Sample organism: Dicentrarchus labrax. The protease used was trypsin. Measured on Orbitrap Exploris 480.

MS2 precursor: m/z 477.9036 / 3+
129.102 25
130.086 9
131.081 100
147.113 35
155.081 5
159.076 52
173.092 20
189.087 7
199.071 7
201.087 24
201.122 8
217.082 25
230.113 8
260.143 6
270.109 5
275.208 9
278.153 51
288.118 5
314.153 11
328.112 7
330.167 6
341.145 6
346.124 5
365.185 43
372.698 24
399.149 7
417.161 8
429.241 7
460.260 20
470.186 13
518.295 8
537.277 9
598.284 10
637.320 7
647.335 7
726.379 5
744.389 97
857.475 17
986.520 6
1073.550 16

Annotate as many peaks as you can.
{"147.113": "y1", "275.208": "y2", "518.295": "y4", "647.335": "y5", "744.389": "y6", "372.698": "y6++", "857.475": "y7", "429.241": "y7++", "986.520": "y8", "1073.550": "y9", "537.277": "y9++", "637.320": "y11++", "159.076": "b2", "230.113": "b3", "129.102": "y1-H2O", "130.086": "y1-NH3", "726.379": "y6-H2O", "341.145": "b4-H2O", "131.081": "a2", "173.092": "int. AE-CO", "189.087": "int. ES-CO", "199.071": "int. ES-H2O", "201.087": "int. AE", "217.082": "int. ES", "270.109": "int. AES-H2O", "288.118": "int. AES", "328.112": "int. ESE-H2O", "330.167": "int. SEL", "346.124": "int. ESE", "417.161": "int. AESE", "470.186": "int. PENE", "598.284": "int. PENEK"}

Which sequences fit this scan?
SAAESELPENEKK
Estimated confidence: 99%